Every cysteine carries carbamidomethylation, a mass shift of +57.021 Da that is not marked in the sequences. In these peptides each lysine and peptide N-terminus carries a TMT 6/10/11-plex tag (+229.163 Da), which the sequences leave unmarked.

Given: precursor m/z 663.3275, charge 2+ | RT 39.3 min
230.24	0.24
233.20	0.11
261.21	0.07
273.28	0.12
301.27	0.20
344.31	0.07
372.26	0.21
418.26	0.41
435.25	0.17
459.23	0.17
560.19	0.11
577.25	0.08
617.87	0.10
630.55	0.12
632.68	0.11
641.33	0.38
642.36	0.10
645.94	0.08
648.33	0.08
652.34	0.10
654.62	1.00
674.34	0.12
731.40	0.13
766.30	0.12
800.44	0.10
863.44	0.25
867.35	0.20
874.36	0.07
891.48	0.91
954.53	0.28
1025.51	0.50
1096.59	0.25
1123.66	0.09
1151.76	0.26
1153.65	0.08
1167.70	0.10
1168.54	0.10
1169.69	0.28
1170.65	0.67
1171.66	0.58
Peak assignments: 654.62 (precursor-H2O^2); 891.48 (b7); 1025.51 (y9); 418.26 (y3-NH3); 954.53 (y8); 863.44 (a7); 372.26 (b2); 301.27 (b1); 867.35 (y7); 435.25 (y3); 459.23 (b3); 731.40 (b6); 674.34 (b5); 273.28 (a1); 766.30 (y6); 560.19 (b4); 652.34 (y5); 577.25 (y4-H2O); 874.36 (b7-NH3); 344.31 (a2)
Leading candidate: AASTNGCPYR - 0.99
Molecular formula: C52[13C]4H89N16[15N]O18S; Monoisotopic mass: 1324.6397 Da; Precursor error: +0.6 ppm; Backbone bonds with an ion: 7 of 9; Source protein: S-adenosyl-L-methionine-dependent methyltransferases superfamily protein (PAPYR_4433, A0ABQ8UN05); Order not shown by the fragments: P8-R10

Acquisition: Sampled organism(s): Paratrimastix pyriformis. Sample details: material: cells; tmt channels: differential centrifugation subcellular fractions (LOPIT). The sample was digested using trypsin. Mass spectrometer: Orbitrap Fusion. Fragmentation method: CID. Fragments were measured at unit resolution, so match them within 0.5 m/z.